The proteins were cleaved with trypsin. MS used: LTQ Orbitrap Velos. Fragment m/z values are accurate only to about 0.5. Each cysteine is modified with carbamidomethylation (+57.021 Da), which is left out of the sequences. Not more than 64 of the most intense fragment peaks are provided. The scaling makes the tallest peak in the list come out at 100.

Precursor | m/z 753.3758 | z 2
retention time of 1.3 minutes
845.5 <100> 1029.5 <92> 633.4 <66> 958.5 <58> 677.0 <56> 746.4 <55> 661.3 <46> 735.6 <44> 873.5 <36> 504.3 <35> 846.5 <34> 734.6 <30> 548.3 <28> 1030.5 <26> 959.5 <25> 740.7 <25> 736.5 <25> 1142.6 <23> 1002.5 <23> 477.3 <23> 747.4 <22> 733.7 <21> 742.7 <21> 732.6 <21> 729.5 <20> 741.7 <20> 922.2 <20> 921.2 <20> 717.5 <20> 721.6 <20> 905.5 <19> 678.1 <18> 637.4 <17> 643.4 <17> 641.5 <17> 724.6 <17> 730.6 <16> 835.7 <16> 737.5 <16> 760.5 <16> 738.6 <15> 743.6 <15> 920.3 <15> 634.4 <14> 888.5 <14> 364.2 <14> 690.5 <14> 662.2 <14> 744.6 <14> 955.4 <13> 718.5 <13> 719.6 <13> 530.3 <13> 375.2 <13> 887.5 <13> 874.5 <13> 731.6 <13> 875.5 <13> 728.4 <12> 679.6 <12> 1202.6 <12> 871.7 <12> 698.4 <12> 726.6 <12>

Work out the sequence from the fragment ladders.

The 2+ precursor ion, m/z 753.3758, has neutral mass 1504.737 Da.

We read the y series from the C-terminus, starting from water plus a proton (19.018):
y? 375.2: +356.2 = unidentified residues
y? 504.3: +129.1 = E
y? 633.4: +129.1 = E
y? 746.4: +113.0 = L/I
y? 845.5: +99.1 = V
y? 958.5: +113.0 = L/I
y? 1029.5: +71.0 = A
y? 1142.6: +113.1 = L/I
Step from the last y ion to MH+: 363.1 = unidentified residues

Here is the b series, read from the N-terminus and starting from a proton (1.007):
b? 364.2: +363.2 = unidentified residues
b? 477.3: +113.1 = L/I
b? 548.3: +71.0 = A
b? 661.3: +113.0 = L/I
b? 760.5: +99.2 = V
b? 873.5: +113.0 = L/I
b? 1002.5: +129.0 = E
b? 1202.6: +200.1 = a gap (could be A + E, or L/I + S, or T + V, in either order)
Subtract the last b ion from the whole peptide (MH+, less water): 285.1 = a gap (could be E + R, or V + W, in either order)

Given the precursor mass, the b ion at 1202.6 and the y ion at 375.2 break bonds that are 71.0 apart: A

These singly charged ions give only part of the sequence: <gap 363.2>LALVLEEA<gap 285.1>. Leu and Ile weigh the same, so both are written L.

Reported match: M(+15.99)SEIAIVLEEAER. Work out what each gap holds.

The gap of 363.2 is M(+15.99)SE, calculated 363.110.
The gap of 285.1 is ER, calculated 285.144.
Its calculated mass is 1504.744 Da, and the precursor gives 1504.737.

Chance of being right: 99%
Ions assigned: b_3 at 364.2 | y_3 at 375.2 | b_4 at 477.3 | y_4 at 504.3 | b_5-H2O at 530.3 | b_5 at 548.3 | y_5 at 633.4 | y_5 isotope at 634.4 | b_6-H2O at 643.4 | b_6 at 661.3 | b_6 isotope at 662.2 | y_6 at 746.4 | y_6 isotope at 747.4 | b_7 at 760.5 | y_7 at 845.5 | y_7 isotope at 846.5 | b_8 at 873.5 | b_8 isotope at 874.5 | y_8 at 958.5 | y_8 isotope at 959.5 | b_9 at 1002.5 | y_9 at 1029.5 | y_9 isotope at 1030.5 | y_10 at 1142.6 | b_11 at 1202.6